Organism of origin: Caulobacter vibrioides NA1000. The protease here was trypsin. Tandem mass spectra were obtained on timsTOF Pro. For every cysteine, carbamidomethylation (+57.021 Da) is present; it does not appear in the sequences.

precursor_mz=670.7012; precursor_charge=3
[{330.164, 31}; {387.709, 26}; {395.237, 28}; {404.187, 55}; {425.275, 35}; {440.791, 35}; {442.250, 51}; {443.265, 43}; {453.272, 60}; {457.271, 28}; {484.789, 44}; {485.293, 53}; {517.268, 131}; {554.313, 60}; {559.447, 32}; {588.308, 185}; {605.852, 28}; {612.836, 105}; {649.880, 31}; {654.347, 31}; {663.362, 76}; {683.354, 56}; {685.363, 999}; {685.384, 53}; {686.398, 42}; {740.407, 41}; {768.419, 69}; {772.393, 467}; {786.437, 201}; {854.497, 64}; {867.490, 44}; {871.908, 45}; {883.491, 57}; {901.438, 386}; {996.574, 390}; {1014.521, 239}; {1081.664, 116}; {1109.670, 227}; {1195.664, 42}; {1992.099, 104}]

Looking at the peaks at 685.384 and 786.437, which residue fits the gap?
That is a gap of 101.053, so it matches threonine (T) (residue mass 101.048).

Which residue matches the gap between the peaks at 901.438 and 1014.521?
Between the peaks lies a gap of 113.083, matching leucine or isoleucine (L/I), for which the residue mass is 113.084.

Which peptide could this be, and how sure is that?
LKGSAVETPLIESPALNDR
P(correct): 0.99
Close rivals: none found

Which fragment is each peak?
internal-VET = 330.164, y_3 = 404.187, internal-TPLI = 425.275, b_9++ = 442.250, internal-PLIE = 453.272, b_5 = 457.271, y_4 = 517.268, y_5 = 588.308, y_11++ = 612.836, y_12-H2O++ = 654.347, b_13++ = 663.362, y_6 = 685.363, b_7 = 685.384, b_8-H2O = 768.419, y_7 = 772.393, b_8 = 786.437, b_9 = 883.491, y_8 = 901.438, b_10 = 996.574, y_9 = 1014.521, a_11 = 1081.664, b_11 = 1109.670

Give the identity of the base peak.
The peak at m/z 685.363 is assigned to y_6, which represents the last 6 residues (PALNDR), charge 1+.

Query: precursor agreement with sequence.
Using the theoretical m/z of 670.7004, one obtains an error of +1.2 ppm.

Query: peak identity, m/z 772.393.
The ion y_7 gives the peak at m/z 772.393; it corresponds to the last 7 residues (SPALNDR), charge 1+.

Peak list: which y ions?
y3, y4, y5, y6, y7, y8, y9 and y11.